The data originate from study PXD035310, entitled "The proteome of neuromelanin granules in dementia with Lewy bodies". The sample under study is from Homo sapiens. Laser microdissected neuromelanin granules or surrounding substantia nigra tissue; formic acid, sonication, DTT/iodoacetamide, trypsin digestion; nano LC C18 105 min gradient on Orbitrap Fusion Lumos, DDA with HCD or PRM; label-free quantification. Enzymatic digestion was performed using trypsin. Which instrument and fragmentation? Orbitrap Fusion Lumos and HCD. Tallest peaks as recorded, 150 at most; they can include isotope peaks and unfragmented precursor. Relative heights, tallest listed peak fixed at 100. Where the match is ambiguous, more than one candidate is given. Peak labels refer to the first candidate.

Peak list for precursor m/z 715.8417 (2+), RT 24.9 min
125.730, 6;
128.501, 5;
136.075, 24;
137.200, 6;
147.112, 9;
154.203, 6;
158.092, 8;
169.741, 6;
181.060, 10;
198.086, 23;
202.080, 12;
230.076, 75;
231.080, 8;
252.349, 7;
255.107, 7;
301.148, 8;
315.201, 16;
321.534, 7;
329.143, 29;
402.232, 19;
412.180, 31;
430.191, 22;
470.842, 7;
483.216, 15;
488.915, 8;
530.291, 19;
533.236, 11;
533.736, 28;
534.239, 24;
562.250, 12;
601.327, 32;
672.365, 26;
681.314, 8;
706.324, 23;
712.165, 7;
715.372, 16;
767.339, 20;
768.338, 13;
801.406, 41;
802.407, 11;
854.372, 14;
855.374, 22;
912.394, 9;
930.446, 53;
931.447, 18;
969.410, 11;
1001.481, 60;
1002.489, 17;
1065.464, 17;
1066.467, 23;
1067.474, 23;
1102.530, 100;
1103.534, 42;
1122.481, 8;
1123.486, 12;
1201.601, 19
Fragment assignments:
147.11  y1 +K
315.20  y3 +PA
402.23  y4 +S
530.29  y6 +GA
601.33  y7 +A
672.37  y8 +A
801.41  y9 +E
930.45  y10 +E
1001.48  y11 +A
1102.53  y12 +T
1201.60  y13 +V
230.08  b2 +[+57.0215]-GD
329.14  b3 +V
430.19  b4 +T
412.18  b4-H2O
483.22  b5-H2O
202.08  a2
301.15  a3
231.08  b2 isotope
802.41  y9 isotope
931.45  y10 isotope
1002.49  y11 isotope
1103.53  y12 isotope
Leading candidate: [+57.0215]-GDVTAEEAAGASPAK (likely)